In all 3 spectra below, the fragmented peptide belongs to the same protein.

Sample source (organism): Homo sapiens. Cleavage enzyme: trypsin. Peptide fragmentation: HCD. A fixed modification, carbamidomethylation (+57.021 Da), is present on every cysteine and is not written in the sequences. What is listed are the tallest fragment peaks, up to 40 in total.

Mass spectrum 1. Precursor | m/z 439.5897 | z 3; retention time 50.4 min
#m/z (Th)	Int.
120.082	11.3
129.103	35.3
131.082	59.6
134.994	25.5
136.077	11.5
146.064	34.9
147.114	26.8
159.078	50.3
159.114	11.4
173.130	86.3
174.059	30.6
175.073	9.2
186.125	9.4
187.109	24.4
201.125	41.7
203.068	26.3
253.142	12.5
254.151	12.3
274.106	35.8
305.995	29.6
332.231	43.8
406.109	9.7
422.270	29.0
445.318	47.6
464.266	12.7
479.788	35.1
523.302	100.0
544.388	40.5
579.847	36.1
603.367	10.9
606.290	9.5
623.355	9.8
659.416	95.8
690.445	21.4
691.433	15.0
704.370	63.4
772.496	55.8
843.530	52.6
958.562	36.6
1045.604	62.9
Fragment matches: 147.114 = y1 +K | 332.231 = y3 +GK | 445.318 = y4 +L | 544.388 = y5 +V | 659.416 = y6 +D | 772.496 = y7 +L | 843.530 = y8 +A | 422.270 = y8++ | 958.562 = y9 +N(+0.98) | 479.788 = y9++ | 1045.604 = y10 +S | 523.302 = y10++ | 579.847 = y11++ +L | 623.355 = y12++ +S | 159.078 = b2 +AS | 129.103 = y1-H2O | 254.151 = b3-H2O | 131.082 = a2 | 173.130 = int. SL-CO | 175.073 = int. SN(+0.98)-CO | 186.125 = int. GK | 201.125 = int. SL | 203.068 = int. SN(+0.98) | 274.106 = int. SN(+0.98)A
Proposed peptide: ASLSN(+0.98)ALDVLGKK (99%)

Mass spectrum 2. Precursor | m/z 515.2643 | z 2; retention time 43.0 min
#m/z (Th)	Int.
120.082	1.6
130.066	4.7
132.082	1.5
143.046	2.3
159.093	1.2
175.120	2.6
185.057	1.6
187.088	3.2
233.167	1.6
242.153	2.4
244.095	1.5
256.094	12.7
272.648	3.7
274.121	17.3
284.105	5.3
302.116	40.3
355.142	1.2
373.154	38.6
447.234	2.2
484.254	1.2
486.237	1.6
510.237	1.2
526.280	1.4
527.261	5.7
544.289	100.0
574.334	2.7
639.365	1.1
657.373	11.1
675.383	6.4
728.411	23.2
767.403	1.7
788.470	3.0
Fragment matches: 175.120 = y1 +R | 447.234 = y4 +GTN | 544.289 = y5 +P | 272.648 = y5++ | 657.373 = y6 +I | 728.411 = y7 +A | 302.116 = b2 +DW | 373.154 = b3 +A | 486.237 = b4 +I | 526.280 = y5-H2O | 527.261 = y5-NH3 | 639.365 = y6-H2O | 284.105 = b2-H2O | 355.142 = b3-H2O | 274.121 = a2 | 159.093 = W immonium
Proposed peptide: DWAIPGTNR (99%)

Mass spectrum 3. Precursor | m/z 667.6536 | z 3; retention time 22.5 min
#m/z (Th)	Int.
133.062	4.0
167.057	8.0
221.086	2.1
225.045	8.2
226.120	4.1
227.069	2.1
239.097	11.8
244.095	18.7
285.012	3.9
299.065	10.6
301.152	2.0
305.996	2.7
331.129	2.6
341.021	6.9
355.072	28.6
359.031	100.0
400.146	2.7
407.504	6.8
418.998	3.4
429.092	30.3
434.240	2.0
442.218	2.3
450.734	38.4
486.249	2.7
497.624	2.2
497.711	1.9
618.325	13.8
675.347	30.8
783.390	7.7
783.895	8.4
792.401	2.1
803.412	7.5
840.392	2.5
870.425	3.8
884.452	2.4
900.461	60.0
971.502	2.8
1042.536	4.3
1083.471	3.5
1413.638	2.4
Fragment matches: 434.240 = y4 | 618.325 = y6 +PS | 675.347 = y7 +G | 803.412 = y8 +Q | 900.461 = y9 +P | 450.734 = y9++ | 971.502 = y10 +A | 486.249 = y10++ | 1042.536 = y11 +A | 792.401 = y16++ | 244.095 = b2 +DQ | 331.129 = b3 +S | 301.152 = y6-NH3++ | 442.218 = y9-NH3++ | 783.390 = y16-H2O++ | 870.425 = y18-H2O++ | 227.069 = b2-NH3 | 400.146 = b4-H2O | 1083.471 = b11-H2O | 226.120 = int. PQ | 783.895 = y16-H2O++ iso1
Proposed peptide: DQSSPSQTQAAPQGPSTASR (99%)

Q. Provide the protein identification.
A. Uncharacterized protein C16orf46 (C16orf46, Q6P387).

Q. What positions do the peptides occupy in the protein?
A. DQSSPSQTQAAPQGPSTASR (126-145), DWAIPGTNR (174-182), ASLSNALDVLGKK (216-228).

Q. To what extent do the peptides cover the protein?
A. The protein has 395 residues and they cover 42 of them (11%).